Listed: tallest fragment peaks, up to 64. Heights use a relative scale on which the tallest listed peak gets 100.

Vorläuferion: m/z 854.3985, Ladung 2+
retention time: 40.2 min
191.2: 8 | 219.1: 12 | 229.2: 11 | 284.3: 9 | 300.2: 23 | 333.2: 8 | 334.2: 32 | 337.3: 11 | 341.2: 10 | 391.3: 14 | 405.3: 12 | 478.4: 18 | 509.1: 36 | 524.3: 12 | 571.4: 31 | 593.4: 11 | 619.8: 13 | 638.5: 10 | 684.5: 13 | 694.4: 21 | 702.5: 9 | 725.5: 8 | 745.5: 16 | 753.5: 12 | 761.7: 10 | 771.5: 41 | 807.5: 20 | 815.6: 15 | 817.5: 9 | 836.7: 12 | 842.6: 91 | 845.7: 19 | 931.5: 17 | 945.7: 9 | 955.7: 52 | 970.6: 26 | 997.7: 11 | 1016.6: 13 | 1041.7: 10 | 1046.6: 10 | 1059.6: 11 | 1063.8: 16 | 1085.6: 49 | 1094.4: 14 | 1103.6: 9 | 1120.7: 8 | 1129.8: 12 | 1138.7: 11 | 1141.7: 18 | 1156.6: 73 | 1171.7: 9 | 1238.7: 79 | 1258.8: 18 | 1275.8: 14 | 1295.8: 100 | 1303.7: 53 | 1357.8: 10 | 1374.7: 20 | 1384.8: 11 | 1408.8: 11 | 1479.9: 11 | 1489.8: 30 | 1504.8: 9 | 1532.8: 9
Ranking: {"FADAFADYLTDSPFK": "99%"}
Modifications: none
Bond coverage: 11 of 14
Residues whose order the peaks leave open: F1-A2, P13-K15
Peak assignments:
191.2: 8 a2 | 219.1: 12 b2 | 229.2: 11 ? | 284.3: 9 ? | 300.2: 23 ? | 333.2: 8 ? | 334.2: 32 b3 | 337.3: 11 ? | 341.2: 10 ? | 391.3: 14 y3 | 405.3: 12 b4 | 478.4: 18 y4 | 509.1: 36 ? | 524.3: 12 a5 | 571.4: 31 ? | 593.4: 11 y5 | 619.8: 13 ? | 638.5: 10 ? | 684.5: 13 ? | 694.4: 21 y6 | 702.5: 9 ? | 725.5: 8 ? | 745.5: 16 y13++ | 753.5: 12 ? | 761.7: 10 ? | 771.5: 41 ? | 807.5: 20 y7 | 815.6: 15 ? | 817.5: 9 ? | 836.7: 12 ? | 842.6: 91 ? | 845.7: 19 precursor-H2O++ | 931.5: 17 ? | 945.7: 9 ? | 955.7: 52 ? | 970.6: 26 y8 | 997.7: 11 ? | 1016.6: 13 ? | 1041.7: 10 ? | 1046.6: 10 ? | 1059.6: 11 ? | 1063.8: 16 ? | 1085.6: 49 y9 | 1094.4: 14 ? | 1103.6: 9 ? | 1120.7: 8 ? | 1129.8: 12 ? | 1138.7: 11 ? | 1141.7: 18 ? | 1156.6: 73 y10 | 1171.7: 9 ? | 1238.7: 79 ? | 1258.8: 18 ? | 1275.8: 14 ? | 1295.8: 100 ? | 1303.7: 53 y11 | 1357.8: 10 ? | 1374.7: 20 y12 | 1384.8: 11 ? | 1408.8: 11 ? | 1479.9: 11 ? | 1489.8: 30 y13 | 1504.8: 9 ? | 1532.8: 9 ?

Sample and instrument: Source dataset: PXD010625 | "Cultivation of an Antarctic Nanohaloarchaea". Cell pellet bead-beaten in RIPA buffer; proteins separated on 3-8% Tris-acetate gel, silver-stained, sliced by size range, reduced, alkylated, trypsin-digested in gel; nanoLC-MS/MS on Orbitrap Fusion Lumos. The sample: run type: fraction series; organism: Candidatus Nanohaloarchaeum antarcticus with Halorubrum lacusprofundi (enrichment co-culture); material: cells (whole cell protein extract); extract: SDS-PAGE gel slice, in-gel trypsin digest; fraction: gel slice 52-95 kDa. The digestion used trypsin. Recorded on Orbitrap Fusion Lumos. Fragment masses are of low resolution, good to about 0.5 m/z.